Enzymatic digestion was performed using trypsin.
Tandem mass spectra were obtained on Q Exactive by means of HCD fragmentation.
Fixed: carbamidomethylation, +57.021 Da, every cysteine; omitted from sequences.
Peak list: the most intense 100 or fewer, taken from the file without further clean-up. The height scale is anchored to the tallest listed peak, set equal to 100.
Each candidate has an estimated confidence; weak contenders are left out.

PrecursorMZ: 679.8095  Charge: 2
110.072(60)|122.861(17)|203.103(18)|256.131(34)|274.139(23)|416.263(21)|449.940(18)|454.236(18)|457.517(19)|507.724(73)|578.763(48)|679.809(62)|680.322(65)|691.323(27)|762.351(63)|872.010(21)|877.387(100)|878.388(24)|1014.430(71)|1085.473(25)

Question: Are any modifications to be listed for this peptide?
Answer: Nope.

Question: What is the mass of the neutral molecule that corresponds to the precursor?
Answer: Take the m/z, subtract 1.00728, multiply what remains by 2, and you get 1357.604 Da.

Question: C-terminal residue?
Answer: R, arginine.

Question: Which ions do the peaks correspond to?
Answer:
416.263 y4
691.323 y6 +CD
762.351 y7 +A
877.387 y8 +D
1014.430 y9 +H
507.724 y9^2
1085.473 y10 +A
578.763 y11^2 +A
203.103 b2 +TT
274.139 b3 +A
256.131 b3-18
679.809 parent^2
110.072 imm. H
878.388 y8+i

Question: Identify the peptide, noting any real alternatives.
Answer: TTAAHDACDAVAR
Est. probability: 99%
Other candidates: none

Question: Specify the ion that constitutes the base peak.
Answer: What appears at m/z 877.387 is y8, namely the last 8 residues (DACDAVAR), charge 1+.

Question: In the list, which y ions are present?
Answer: y4, y6, y7, y8, y9, y10 and y11.

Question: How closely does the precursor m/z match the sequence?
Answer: Error 0.0 ppm vs. calculated m/z 679.8095.